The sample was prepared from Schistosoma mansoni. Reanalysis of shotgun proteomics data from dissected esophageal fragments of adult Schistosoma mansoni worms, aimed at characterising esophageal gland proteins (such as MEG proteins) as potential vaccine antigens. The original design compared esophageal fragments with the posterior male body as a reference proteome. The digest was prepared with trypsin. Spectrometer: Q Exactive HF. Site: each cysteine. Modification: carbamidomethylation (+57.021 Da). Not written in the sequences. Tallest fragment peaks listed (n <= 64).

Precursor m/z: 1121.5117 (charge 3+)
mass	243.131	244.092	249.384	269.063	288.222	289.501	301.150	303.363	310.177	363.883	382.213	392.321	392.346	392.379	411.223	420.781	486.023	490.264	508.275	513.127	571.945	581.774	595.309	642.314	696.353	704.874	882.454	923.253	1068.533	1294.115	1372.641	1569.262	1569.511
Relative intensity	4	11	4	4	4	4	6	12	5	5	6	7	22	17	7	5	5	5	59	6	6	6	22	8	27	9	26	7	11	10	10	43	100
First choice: TAQDQFVDSSGPVVTENSEDSTWSVTSPTYK (confidence 0.90)
Modifications: none; Theoretical neutral mass: 3361.5110 Da; Bonds covered: 8 of 30; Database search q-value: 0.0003; Taxon: Schistosoma mansoni; Measured neutral mass: 3361.513 Da; Order taken from the database: T1-Q3, D4-T22, S24-V25, Y30-K31
Matched peaks:
301.150 b3
310.177 y2
411.223 y3
490.264 y4-H2O
508.275 y4
595.309 y5
696.353 y6
882.454 y8
1068.533 y9